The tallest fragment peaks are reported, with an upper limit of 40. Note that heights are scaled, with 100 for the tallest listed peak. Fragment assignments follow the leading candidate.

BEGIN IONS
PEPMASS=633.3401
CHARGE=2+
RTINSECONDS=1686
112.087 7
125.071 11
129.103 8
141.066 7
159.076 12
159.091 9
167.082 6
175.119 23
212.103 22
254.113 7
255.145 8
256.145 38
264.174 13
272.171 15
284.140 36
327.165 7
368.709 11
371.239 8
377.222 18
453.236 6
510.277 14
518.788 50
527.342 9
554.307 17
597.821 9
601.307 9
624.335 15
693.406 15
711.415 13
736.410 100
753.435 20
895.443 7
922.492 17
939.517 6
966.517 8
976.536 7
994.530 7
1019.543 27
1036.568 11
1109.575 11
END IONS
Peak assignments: y1 = 175.119, y2 = 272.171, y3 = 371.239, y4 = 527.342, y6 = 753.435, y6²⁺ = 377.222, y7 = 939.517, y8 = 1036.568, y8²⁺ = 518.788, y9²⁺ = 554.307, y10²⁺ = 597.821, b2 = 159.076, b4 = 327.165, b8 = 895.443, y2-NH3 = 255.145, y6-NH3 = 736.410, y6-NH3²⁺ = 368.709, y7-NH3 = 922.492, y8-NH3 = 1019.543, y8-NH3²⁺ = 510.277, b2-H2O = 141.066, b3-H2O = 212.103, prec-H2O²⁺ = 624.335, PW-CO internal = 256.145, PW internal = 284.140, imm(R-NH3) = 112.087, imm(W) = 159.091
Top hit: ASAPWPERVPR, 0.99
Modifications: none | Formula: C57H88N18O15 | Precursor mass error: -1.6 ppm | Intensity explained: 81% | Bonds covered: 9 of 10 | Order taken from the database: P6-E7

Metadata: Experimental condition: run type: standard. Which fragmentation method? HCD. These are synthetic peptides, not a digest.